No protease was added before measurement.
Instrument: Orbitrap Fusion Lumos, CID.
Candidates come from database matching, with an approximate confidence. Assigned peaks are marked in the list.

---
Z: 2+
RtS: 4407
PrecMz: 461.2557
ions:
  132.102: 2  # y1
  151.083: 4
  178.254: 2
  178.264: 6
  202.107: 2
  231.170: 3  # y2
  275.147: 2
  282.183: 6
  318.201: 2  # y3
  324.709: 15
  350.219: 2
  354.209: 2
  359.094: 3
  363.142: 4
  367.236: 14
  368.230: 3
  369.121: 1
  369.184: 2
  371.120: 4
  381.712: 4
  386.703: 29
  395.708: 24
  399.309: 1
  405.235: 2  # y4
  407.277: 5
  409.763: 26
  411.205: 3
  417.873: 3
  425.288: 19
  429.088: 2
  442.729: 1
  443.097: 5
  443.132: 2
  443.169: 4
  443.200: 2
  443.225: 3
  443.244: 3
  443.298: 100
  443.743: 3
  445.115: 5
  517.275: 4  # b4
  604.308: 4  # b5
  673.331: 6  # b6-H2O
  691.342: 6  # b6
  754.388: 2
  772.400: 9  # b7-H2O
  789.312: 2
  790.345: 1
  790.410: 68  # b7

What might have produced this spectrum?
1. QQFLSSVI 0.98

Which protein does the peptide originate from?
26S proteasome non-ATPase regulatory subunit 1 (PSMD1, Q99460), residues 258 to 265.